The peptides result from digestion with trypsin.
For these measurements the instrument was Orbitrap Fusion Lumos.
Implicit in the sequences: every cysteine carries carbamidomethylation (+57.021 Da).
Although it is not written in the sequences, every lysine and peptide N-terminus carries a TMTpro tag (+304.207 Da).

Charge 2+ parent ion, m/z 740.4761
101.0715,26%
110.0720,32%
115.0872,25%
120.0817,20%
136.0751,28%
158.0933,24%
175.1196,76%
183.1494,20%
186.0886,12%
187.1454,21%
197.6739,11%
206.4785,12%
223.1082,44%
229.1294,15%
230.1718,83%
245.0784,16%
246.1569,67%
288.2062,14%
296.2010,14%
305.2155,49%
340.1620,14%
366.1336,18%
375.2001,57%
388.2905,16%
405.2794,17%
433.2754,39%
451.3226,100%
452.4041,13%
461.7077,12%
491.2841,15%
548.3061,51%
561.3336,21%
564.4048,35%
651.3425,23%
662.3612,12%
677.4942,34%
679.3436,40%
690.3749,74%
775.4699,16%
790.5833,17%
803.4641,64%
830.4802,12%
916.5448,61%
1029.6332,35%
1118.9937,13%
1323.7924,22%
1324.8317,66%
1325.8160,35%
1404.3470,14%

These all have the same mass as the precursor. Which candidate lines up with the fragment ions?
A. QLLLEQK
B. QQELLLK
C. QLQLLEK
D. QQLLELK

Answer: B
Ion types: b and y; matched: 3 for A, 10 for B, 3 for C and 6 for D.

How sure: 99%
Peak labels: y1 = 451.3226; b3 = 690.3749; b4 = 803.4641; b5 = 916.5448; tag ion = 305.2155; b1 = 433.2754; y2 = 564.4048; b6 = 1029.6332; y3 = 677.4942; Imm-Q = 101.0715; b2 = 561.3336; a1 = 405.2794; y4 = 790.5833; a4 = 775.4699